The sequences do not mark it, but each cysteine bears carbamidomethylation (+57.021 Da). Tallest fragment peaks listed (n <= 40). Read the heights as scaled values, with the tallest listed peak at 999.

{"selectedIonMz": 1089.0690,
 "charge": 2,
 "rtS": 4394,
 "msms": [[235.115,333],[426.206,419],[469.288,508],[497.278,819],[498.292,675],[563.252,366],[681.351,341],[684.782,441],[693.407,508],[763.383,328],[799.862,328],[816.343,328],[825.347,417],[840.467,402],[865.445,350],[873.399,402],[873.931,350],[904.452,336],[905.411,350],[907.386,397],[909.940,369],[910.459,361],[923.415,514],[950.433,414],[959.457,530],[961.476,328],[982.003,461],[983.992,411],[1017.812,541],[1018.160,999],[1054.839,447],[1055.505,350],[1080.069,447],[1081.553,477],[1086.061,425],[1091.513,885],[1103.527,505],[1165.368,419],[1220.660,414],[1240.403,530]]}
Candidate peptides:
* VIFHPVFSVMVSASEDATIK: 90%
PTMs: none
Calculated monoisotopic mass: 2176.1238 Da
Mass error: -0.2 ppm
Bond coverage: 5 of 19
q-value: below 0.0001
Taxon: Homo sapiens
Measured neutral mass: 2176.123 Da
Residues the ladder does not order: V1-H4, P5-V6, S8-A13, S14-T18, I19-K20
Annotated peaks: y7 = 763.383, b4 = 497.278, b6 = 693.407, b7 = 840.467, b18(2+) = 959.457, a4 = 469.288, p-18(2+) = 1080.069

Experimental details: The sample was obtained from Homo sapiens. Sample conditions: material: esophagogastric junction tissue. Cleavage enzyme: trypsin. Measured on autoflex.